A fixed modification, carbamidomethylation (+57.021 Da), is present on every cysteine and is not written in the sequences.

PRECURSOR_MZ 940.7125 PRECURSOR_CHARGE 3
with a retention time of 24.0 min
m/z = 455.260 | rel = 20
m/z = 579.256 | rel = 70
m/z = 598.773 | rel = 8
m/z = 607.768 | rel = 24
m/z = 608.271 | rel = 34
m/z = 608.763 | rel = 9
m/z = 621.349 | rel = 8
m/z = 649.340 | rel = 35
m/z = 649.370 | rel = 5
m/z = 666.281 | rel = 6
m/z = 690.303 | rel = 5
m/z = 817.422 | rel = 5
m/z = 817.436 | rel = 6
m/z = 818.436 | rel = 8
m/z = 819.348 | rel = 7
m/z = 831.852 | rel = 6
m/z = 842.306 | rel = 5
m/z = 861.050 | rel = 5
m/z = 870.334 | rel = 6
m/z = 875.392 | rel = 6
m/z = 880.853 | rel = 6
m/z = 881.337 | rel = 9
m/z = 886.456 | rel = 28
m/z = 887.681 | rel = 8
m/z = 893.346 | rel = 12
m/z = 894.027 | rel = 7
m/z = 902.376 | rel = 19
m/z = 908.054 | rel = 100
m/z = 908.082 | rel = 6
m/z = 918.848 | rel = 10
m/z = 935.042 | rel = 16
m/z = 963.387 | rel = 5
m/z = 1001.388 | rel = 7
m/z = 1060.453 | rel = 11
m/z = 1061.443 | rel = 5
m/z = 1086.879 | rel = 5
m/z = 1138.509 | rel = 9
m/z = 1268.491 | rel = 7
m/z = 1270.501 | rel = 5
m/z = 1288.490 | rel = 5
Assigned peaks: [(455.26, "b6"), (579.26, "y11++"), (607.77, "y12++"), (608.27, "y12++ isotope"), (621.35, "a8"), (649.34, "b8"), (690.30, "y6"), (817.44, "b10"), (819.35, "y7"), (831.85, "b19-H3PO4++"), (870.33, "y17++"), (886.46, "b11-H3PO4"), (893.35, "y27+++"), (908.05, "p-H3PO4+++"), (918.85, "y18++"), (935.04, "p-NH3+++"), (1001.39, "b22++"), (1060.45, "y10"), (1138.51, "b13"), (1268.49, "y25++")]
Proposed sequence: AAAAGLGHPAS[+79.9663]PGGS[+79.9663]EDGPPGSEEEDAAR (90%)
Molecular formula: C108H168N34O51P2
Intensity explained: 75%
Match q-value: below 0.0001

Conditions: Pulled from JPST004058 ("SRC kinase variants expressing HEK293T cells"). The material is from Homo sapiens. The sample: strain: HEK293T; material: cell lysate; extract: TiO2 phosphopeptide enrichment. The digest was prepared with trypsin.